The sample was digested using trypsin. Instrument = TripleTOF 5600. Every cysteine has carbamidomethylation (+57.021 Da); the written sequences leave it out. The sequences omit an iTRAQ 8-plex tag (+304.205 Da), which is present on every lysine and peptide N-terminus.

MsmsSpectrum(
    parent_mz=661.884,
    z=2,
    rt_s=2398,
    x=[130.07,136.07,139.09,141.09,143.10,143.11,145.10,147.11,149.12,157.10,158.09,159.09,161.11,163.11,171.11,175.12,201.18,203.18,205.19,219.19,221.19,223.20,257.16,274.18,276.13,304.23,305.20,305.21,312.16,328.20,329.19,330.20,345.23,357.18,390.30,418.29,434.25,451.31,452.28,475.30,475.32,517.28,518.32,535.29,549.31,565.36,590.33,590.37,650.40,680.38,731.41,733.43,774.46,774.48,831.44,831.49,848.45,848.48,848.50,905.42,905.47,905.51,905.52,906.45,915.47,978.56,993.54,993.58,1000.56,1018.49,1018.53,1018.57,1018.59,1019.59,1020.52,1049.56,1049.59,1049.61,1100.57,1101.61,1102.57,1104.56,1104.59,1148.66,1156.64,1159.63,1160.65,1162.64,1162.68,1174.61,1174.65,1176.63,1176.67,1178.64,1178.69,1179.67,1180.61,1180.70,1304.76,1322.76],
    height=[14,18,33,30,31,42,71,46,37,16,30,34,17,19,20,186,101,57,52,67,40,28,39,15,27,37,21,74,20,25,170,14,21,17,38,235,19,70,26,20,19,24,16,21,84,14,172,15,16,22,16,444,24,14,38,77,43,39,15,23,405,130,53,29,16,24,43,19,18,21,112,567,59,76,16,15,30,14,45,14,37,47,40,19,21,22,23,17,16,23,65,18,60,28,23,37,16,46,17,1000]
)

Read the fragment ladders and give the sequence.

Precursor m/z 661.884, charge 2+, neutral mass 1321.753 Da.

y ions, from the C-terminus, starting at water plus a proton (19.018):
y1 175.12: +156.10 = R
y2 274.18: +99.06 = V
y3 345.23: +71.05 = A
y5 549.31: +204.08 = maybe F + G; order not shown
y7 733.43: +184.12 = maybe A + L/I; order not shown
y9 905.47: +172.04 = maybe D + G; order not shown
MH+ - last y ion: 417.29 = L/I with the terminal +304.21

b fragments, read from the N-terminus, starting with one proton (1.007):
b1 418.29: +417.28 = L/I with the terminal +304.21
b2 475.32: +57.03 = G
b3 590.33: +115.01 = D
b5 774.46: +184.13 = maybe A + L/I; order not shown
b6 831.49: +57.03 = G
b7 978.56: +147.07 = F
b8 1049.59: +71.03 = A
b9 1148.66: +99.07 = V
Beyond the last b ion, up to the whole peptide (MH+, less water): 156.09 = R

So far the sequence reads LGD{184.13}GFAVR, with masses in place of the unread parts. Each L may be isoleucine.

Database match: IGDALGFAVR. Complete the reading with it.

The gap of 184.13 is AL, calculated 184.121.
Calculated mass 1321.766 Da; observed 1321.753 Da.

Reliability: 99%
Fragment annotation: 1322.76 -> precursor | 733.43 -> y7 | 905.47 -> y9 | 418.29 -> b1 | 175.12 -> y1 | 590.33 -> b3 | 549.31 -> y5 | 831.49 -> b6 | 305.21 -> tag ion | 848.48 -> y8 | 257.16 -> y2-NH3 | 831.44 -> y8-NH3 | 390.30 -> a1 | 1049.59 -> b8 | 158.09 -> y1-NH3 | 276.13 -> int GFA | 328.20 -> y3-NH3 | 978.56 -> b7 | 774.46 -> b5 | 345.23 -> y3 | 1148.66 -> b9 | 475.32 -> b2 | 357.18 -> int GDAL | 274.18 -> y2